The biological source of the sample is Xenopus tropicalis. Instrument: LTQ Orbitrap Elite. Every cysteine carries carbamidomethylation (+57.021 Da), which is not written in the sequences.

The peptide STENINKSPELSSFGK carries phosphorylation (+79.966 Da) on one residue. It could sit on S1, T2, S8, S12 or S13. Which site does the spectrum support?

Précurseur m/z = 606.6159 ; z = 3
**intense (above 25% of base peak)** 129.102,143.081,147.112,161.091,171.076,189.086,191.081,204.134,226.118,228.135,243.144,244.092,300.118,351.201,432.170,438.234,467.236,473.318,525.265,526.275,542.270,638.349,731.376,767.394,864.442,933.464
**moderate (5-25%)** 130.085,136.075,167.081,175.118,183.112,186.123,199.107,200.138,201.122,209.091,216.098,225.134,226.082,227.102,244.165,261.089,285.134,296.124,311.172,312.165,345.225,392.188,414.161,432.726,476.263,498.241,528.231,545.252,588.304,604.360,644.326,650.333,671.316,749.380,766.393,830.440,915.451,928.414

The modification lies on S8, hence STENINKS(+79.97)PELSSFGK. S8 accounts for y5 at 525.265, y6 at 638.349 and y8 at 864.442, which S12 cannot do. Ion(s) y5 at 525.265, y6 at 638.349 and y8 at 864.442: match for S8, no match for S13. The evidence from b2 at 189.086, b4 at 432.170 and b5 at 545.252 fits S8 and not T2.

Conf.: very strong
Peaks accounted for:
* 129.102 = y1-H2O
* 933.464 = y9-H3PO4
* 525.265 = y5
* 864.442 = y8
* 638.349 = y6
* 161.091 = a2
* 171.076 = b2-H2O
* 189.086 = b2
* 204.134 = y2
* 243.144 = int(NK)
* 351.201 = y3
* 438.234 = y4
* 244.092 = int(EN)
* 300.118 = b3-H2O
* 526.275 = y5 isotope
* 767.394 = y7
* 147.112 = y1
* 467.236 = y9-H3PO4++
* 432.170 = b4
* 228.135 = int(NI)
* 200.138 = int(NI-CO)
* 432.726 = y8++
* 209.091 = int(PE-H2O)
* 588.304 = y11-H3PO4++
* 226.082 = int(EN-H2O)
* 766.393 = y14-H3PO4++
* 749.380 = y7-H2O
* 545.252 = b5
* 130.085 = y1-NH3
* 186.123 = y2-H2O
* 414.161 = b4-H2O
* 227.102 = int(PE)
* 216.098 = int(EN-CO)
* 183.112 = int(LS-H2O)
* 528.231 = b5-NH3
* 201.122 = int(LS)
* 199.107 = int(PE-CO)